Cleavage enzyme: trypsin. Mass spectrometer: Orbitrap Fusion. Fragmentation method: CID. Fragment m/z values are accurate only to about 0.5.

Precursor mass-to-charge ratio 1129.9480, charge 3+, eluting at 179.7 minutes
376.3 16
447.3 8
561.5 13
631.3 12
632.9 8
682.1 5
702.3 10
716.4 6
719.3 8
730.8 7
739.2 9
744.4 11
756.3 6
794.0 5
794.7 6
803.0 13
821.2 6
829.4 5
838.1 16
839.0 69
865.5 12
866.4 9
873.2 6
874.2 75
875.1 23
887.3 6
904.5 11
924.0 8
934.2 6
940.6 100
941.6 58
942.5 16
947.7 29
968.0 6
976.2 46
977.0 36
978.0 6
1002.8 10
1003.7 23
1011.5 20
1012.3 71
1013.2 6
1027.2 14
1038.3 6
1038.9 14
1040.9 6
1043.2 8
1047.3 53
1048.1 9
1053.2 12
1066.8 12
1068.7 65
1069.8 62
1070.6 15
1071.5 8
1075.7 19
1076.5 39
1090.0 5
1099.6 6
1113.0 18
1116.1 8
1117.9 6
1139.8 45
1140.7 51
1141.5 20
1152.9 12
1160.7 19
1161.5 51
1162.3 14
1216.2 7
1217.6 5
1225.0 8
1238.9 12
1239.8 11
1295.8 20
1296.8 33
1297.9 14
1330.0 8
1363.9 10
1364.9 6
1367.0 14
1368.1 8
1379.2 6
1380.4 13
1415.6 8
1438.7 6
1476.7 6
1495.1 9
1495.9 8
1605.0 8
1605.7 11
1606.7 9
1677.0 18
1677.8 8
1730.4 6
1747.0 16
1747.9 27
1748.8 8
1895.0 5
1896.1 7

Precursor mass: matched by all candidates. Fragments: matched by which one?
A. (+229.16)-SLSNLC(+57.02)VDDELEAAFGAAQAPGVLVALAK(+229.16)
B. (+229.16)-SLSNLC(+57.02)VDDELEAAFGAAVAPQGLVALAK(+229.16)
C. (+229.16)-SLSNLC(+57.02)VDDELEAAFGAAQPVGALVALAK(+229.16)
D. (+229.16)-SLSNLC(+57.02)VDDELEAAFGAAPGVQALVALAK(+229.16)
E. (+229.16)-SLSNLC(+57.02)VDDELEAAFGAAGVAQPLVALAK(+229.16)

E
The b and y ions that match come to 17 for A, 16 for B, 17 for C, 17 for D and 20 for E.

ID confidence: very strong
Peak labels: 376.3 y1, 447.3 y2, 631.3 b4 or y4, 744.4 b5, 803.0 b12(2+), 874.2 b14(2+), 904.5 b6, 940.6 y7, 941.6 y7 M+1, 947.7 b15(2+), 976.2 b16(2+), 1011.5 b17(2+), 1038.3 b18-18(2+), 1047.3 b18(2+), 1068.7 y8, 1075.7 b19(2+), 1116.1 b20-18(2+), 1139.8 y9, 1160.7 b21(2+), 1238.9 y10, 1239.8 y10 M+1, 1295.8 y11, 1330.0 b24(2+), 1367.0 y12, 1368.1 y12 M+1, 1495.1 y14, 1495.9 y14 M+1, 1605.0 b12, 1747.0 b14, 1896.1 y18-17